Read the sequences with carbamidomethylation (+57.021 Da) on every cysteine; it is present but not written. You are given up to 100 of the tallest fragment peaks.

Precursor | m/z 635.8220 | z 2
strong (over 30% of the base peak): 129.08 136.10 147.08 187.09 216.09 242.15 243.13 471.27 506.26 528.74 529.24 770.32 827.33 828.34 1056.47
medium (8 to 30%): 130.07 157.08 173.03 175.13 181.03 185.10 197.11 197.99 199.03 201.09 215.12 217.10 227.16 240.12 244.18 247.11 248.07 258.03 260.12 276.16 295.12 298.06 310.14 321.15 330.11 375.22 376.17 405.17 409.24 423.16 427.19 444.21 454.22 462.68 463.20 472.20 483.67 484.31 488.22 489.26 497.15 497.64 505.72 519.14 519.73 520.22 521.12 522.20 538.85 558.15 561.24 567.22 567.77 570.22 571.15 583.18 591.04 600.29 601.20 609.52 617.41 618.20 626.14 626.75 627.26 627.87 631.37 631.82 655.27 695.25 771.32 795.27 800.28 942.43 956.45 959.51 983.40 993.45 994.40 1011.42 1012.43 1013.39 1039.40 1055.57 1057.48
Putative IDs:
  SQVRPSDGPSQI (secure)
Modified residues: none | Formula: C52H87N17O20 | Error: -1.5 ppm | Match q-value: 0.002 | Organism: Homo sapiens | Precursor neutral mass: 1269.629 Da | Cleavage: one end was not made by the enzyme
Annotation:
| m/z | ion |
|---|---|
| 199.03 | b2-NH3 |
| 216.09 | b2 |
| 242.15 | y2-H2O |
| 243.13 | y2-NH3 |
| 260.12 | y2 |
| 298.06 | b3-NH3 |
| 330.11 | y3-NH3 |
| 427.19 | y4-NH3 |
| 444.21 | y4 |
| 454.22 | b4-NH3 |
| 471.27 | b4 |
| 472.20 | b4 M+1 |
| 506.26 | b10++ |
| 528.74 | y10++ |
| 626.75 | precursor-H2O++ |
| 655.27 | b6 |
| 770.32 | b7 |
| 771.32 | b7 M+1 |
| 800.28 | y8 |
| 827.33 | b8 |
| 828.34 | b8 M+1 |
| 956.45 | y9 |
| 993.45 | b10-H2O |
| 1011.42 | b10 |
| 1012.43 | b10 M+1 |
| 1055.57 | y10 |

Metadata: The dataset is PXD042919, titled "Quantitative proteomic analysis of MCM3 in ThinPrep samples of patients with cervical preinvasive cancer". Sample species: Homo sapiens. The sample: material: cervical cytology cells (ThinPrep liquid-based sample); method: Orbitrap Fusion Lumos, DDA. enzyme=trypsin. Expect fragment mass errors of up to 0.5 m/z.